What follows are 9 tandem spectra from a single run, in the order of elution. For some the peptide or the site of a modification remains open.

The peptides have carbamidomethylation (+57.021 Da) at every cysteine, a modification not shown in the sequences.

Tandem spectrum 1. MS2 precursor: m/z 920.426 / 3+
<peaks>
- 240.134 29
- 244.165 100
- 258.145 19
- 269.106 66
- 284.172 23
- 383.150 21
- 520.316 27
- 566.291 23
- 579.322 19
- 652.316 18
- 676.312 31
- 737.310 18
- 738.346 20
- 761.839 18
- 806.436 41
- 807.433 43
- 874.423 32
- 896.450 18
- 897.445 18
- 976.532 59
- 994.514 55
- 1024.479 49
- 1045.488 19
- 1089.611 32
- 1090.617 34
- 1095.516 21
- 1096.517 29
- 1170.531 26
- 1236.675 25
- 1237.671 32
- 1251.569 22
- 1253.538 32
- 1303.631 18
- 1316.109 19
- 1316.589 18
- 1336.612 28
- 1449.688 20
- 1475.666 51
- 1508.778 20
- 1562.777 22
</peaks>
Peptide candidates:
- KEYFTDLDSAIGDGDHGMNLSIGFR isolated at M+1 (prob. 30%)
Assignments: 994.514 -> y9, 1475.666 -> y14, 807.433 -> y7 13C, 806.436 -> y7, 240.134 -> b2-H2O, 1170.531 -> b10, 566.291 -> y10++, 738.346 -> y14++, 1045.488 -> y20++, 579.322 -> y5, 258.145 -> b2, 1303.631 -> y12, 652.316 -> y12++, 897.445 -> b7

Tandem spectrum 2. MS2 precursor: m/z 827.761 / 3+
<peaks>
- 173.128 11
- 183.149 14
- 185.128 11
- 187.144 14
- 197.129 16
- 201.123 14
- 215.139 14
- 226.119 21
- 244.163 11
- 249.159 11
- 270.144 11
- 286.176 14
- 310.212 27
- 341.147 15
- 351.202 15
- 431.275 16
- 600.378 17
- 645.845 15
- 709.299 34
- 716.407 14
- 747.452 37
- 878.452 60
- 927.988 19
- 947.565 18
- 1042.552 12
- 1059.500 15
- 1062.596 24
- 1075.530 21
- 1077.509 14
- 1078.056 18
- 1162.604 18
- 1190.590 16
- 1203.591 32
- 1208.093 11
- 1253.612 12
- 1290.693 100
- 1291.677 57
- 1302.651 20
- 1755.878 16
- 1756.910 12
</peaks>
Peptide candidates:
- NKYDGMPIGTLPMDSIFSPIRK isolated at M+1 (prob. 90%)
Assignments: 1290.693 -> y11, 747.452 -> y6, 709.299 -> b6, 1062.596 -> y9, 226.119 -> b2-NH3, 947.565 -> y8, 600.378 -> y5, 1190.590 -> b11, 1059.500 -> b10-H2O, 645.845 -> y11++, 1077.509 -> b10

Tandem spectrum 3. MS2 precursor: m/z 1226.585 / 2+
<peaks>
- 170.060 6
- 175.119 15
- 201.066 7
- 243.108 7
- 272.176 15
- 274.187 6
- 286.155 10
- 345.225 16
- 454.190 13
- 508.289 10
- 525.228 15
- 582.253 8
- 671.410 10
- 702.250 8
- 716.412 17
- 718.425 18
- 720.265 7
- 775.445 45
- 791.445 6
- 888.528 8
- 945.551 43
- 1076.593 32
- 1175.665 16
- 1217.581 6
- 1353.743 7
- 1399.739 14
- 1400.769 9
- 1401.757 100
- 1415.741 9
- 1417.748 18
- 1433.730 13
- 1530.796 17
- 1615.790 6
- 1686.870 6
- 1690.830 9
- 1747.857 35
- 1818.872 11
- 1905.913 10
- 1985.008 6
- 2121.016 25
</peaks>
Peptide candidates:
- W[+15.9949]IGGTSAGCEP[+15.9949]EVMGLGPIYAVR (prob. 40%)
Assignments: 775.445 -> y7, 945.551 -> y9, 1076.593 -> y10, 718.425 -> y6, 1417.748 -> y13, 345.225 -> y3, 1175.665 -> y11, 175.119 -> y1, 1399.739 -> y13-H2O, 508.289 -> y4, 888.528 -> y8, 1217.581 -> precursor-H2O++, 274.187 -> y2

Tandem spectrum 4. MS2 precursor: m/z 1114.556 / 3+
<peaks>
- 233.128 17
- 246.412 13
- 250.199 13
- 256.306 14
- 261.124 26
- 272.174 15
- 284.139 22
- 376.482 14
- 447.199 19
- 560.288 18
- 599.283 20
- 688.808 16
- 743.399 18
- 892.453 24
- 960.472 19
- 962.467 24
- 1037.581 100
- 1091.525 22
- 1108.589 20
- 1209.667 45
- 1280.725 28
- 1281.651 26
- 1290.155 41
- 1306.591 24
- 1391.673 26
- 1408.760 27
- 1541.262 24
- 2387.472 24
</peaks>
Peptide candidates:
- YPWISDPNPSYHGISFAQATAPAAFVTYIR isolated at M+1 (prob. 90%)
Assignments: 1037.581 -> y9, 1209.667 -> y11, 1290.155 -> y24++, 1408.760 -> y13, 1281.651 -> y24-NH3++, 261.124 -> b2, 284.139 -> int PW, 599.283 -> int PWISD, 447.199 -> b3, 560.288 -> b4, 233.128 -> a2

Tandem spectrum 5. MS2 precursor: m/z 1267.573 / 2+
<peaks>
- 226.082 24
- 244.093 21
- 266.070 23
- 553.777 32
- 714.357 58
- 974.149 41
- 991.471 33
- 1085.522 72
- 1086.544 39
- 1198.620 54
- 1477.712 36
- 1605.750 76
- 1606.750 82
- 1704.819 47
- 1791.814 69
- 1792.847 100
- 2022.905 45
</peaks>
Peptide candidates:
- SSSSYTESVEDYIEEIYVNYR isolated at M+1 (prob. 90%)
Assignments: 1606.750 -> y12 13C, 1605.750 -> y12, 1085.522 -> y8, 1791.814 -> y14, 714.357 -> y5, 1198.620 -> y9, 1704.819 -> y13, 244.093 -> b3-H2O

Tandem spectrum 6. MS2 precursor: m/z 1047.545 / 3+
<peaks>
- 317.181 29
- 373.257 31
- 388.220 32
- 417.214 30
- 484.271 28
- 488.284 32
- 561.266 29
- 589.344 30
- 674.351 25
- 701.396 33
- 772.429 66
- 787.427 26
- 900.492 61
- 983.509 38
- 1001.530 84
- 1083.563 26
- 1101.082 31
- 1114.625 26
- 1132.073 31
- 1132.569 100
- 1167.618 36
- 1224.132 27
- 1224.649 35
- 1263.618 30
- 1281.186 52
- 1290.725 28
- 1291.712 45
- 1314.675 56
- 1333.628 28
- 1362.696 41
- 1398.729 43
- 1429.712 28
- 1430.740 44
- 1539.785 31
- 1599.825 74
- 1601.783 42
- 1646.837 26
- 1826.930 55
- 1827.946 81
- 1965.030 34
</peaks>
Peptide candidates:
- GSSIAYLIAPAMHGAVGIDEALTQANVDVVR isolated at M+2 (prob. 99%)
Assignments: 1132.569 -> y22++ 13C, 1001.530 -> y9, 1827.946 -> y18 13C, 1599.825 -> y15, 772.429 -> y7, 900.492 -> y8, 1314.675 -> y12, 1826.930 -> y18, 983.509 -> y9-H2O, 1167.618 -> y23++, 701.396 -> y6, 488.284 -> y4, 1132.073 -> y22++, 373.257 -> y3, 1539.785 -> b16, 561.266 -> b6-H2O, 1429.712 -> y13, 1224.132 -> y24++, 787.427 -> b8-H2O, 1083.563 -> y21++, 1114.625 -> y10, 674.351 -> b7-H2O

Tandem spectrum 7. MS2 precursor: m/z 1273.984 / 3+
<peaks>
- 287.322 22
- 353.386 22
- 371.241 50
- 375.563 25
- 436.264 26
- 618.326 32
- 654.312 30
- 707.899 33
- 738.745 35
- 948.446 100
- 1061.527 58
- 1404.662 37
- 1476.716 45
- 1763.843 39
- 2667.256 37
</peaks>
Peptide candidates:
- GSAIQNVLTSLSYPEDAIQILEADEVIGFDEEPVR isolated at M+2 (prob. 40%)
- GSAIQN[+0.9840]VLTSLSYPEDAIQILEADEVIGFDEEPVR isolated at M+1 (prob. 10%)
- GSAIQ[+0.9840]NVLTSLSYPEDAIQILEADEVIGFDEEPVR isolated at M+1 (prob. 5%)
The extra dalton could be deamidation or an isotope peak.
Assignments for the first candidate: 948.446 -> y8, 1061.527 -> y9, 371.241 -> y3, 1404.662 -> y12, 654.312 -> int PEDAIQ

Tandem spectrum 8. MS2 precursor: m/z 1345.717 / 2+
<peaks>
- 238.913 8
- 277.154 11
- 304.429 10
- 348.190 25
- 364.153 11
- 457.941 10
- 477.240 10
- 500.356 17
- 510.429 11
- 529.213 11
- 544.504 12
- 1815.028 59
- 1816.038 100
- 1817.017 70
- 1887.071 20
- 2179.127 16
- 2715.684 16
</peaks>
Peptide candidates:
- YIAYYEAPFGLLLLESTEDVLLR isolated at M+2 (prob. 60%)
Assignments: 1816.038 -> y16 13C, 1815.028 -> y16, 348.190 -> b3, 500.356 -> y4, 364.153 -> int YEA, 277.154 -> b2

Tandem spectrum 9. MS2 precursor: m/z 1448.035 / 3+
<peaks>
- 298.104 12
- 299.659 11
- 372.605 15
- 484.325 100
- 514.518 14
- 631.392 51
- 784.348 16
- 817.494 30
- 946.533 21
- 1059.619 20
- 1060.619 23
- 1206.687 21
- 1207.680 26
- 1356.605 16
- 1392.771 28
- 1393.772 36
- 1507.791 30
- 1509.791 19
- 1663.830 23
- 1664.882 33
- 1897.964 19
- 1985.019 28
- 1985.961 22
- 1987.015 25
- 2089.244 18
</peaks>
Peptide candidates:
- YYTIDQLSEALDDAELVVCGVSSFGVDWFLESVFPVIR isolated at M+3 (prob. 85%)
Assignments: 484.325 -> y4, 631.392 -> y5, 1393.772 -> y11 13C, 1507.791 -> y12, 817.494 -> y7, 1392.771 -> y11, 1985.019 -> y17, 1207.680 -> y10 13C, 1060.619 -> y9 13C, 1206.687 -> y10, 946.533 -> y8, 1059.619 -> y9, 1897.964 -> y16, 784.348 -> b6

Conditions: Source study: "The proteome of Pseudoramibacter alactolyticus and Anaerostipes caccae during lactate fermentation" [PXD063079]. The study covers Anaerostipes caccae and Pseudoramibacter alactolyticus. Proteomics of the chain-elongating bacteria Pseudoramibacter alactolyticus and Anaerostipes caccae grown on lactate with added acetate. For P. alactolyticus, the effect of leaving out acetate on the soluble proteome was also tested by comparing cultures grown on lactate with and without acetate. Recorded for this sample: material: cells; time: mid-exponential phase. The proteins were cleaved with trypsin. Mass spectrometer: Q Exactive. Fragmentation method: HCD.